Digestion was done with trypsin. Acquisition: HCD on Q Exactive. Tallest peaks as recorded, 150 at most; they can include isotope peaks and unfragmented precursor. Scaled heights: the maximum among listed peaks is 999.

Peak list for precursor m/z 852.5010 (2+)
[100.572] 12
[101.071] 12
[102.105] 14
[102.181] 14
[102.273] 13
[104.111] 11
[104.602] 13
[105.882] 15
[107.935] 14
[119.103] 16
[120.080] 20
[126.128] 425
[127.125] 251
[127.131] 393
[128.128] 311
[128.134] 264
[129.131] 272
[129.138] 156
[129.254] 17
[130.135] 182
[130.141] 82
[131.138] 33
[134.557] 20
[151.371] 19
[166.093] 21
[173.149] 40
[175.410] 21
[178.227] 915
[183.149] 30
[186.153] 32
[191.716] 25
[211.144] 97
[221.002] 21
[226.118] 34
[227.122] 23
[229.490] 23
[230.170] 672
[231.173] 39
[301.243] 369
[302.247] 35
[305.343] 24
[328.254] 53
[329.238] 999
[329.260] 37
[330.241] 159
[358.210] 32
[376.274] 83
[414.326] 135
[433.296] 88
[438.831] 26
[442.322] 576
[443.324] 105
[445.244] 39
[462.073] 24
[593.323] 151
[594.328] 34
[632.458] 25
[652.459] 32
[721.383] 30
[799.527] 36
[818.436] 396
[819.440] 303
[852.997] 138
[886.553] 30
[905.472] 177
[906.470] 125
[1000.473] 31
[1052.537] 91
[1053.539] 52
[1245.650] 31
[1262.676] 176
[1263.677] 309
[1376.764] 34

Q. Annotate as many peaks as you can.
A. 376.274: y1; 433.296: y2; 593.323: y3; 721.383: y4; 818.436: y5; 905.472: y6; 1052.537: y7; 1262.676: y9; 329.238: b1; 442.322: b2; 652.459: b4; 799.527: b5; 886.553: b6; 1245.650: y9-NH3; 301.243: a1; 414.326: a2; 183.149: int(IP-CO); 211.144: int(IP); 226.118: int(PQ); 358.210: int(PLF); 445.244: int(PLFS); 101.071: imm. Q; 120.080: imm. F; 230.170: cleaved tag; 126.128: tag reporter; 127.125: tag reporter; 127.131: tag reporter; 128.128: tag reporter; 128.134: tag reporter; 129.131: tag reporter; 129.138: tag reporter; 130.135: tag reporter; 130.141: tag reporter; 131.138: tag reporter; 231.173: cleaved tag 13C; 302.247: a1 13C; 330.241: b1 13C; 443.324: b2 13C; 594.328: y3 13C; 819.440: y5 13C; 906.470: y6 13C; 1053.539: y7 13C

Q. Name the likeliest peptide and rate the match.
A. (+229.16)-VIPLFSPQC(+57.02)GK(+229.16) - near certain, 99%

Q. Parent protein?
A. Alcohol dehydrogenase 1 (Adh1, P06757), residues 90 to 100 (shared; other genes: 3).

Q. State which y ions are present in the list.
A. y1, y2, y3, y4, y5, y6, y7 and y9.

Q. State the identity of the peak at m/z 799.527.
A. It is b5 at m/z 799.527: the first 5 residues (VIPLF), charge 1+.